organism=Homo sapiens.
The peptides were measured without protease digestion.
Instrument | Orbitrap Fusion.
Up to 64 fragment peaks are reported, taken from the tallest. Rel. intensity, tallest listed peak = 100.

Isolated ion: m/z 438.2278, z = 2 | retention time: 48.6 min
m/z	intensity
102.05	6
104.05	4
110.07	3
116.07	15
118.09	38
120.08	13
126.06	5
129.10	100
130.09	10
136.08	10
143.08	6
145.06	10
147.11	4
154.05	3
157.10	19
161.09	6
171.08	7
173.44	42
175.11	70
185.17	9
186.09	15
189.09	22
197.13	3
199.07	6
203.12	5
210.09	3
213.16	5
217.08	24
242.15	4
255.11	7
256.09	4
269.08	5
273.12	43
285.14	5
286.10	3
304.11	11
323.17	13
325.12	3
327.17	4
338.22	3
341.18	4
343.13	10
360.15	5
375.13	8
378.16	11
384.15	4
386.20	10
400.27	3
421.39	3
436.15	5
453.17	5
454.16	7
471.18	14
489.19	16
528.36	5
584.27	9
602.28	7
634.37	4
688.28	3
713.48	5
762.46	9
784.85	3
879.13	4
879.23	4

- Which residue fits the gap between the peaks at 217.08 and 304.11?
  That is a gap of 87.03, so it matches serine (S) (residue mass 87.03).

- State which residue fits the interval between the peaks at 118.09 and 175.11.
  The interval measures 57.02 and matches glycine (G), residue mass 57.02.

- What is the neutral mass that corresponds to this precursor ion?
  (m/z − 1.00728) × 2 = 874.441 Da.

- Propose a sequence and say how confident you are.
  1. SESGQLVGV | 0.99

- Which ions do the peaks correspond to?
  y2 175.11, int(SGQ) 273.12, y1 118.09, b2 217.08, a2 189.09, y2-H2O 157.10, b5 489.19, b5-H2O 471.18, b3 304.11, int(SGQL) 386.20, b4-H2O 343.13, b6-H2O 584.27, b6 602.28, int(SGQ-H2O) 255.11, b2-H2O 199.07, Imm-E 102.05, b3-H2O 286.10

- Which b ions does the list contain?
  b2, b3, b5 and b6.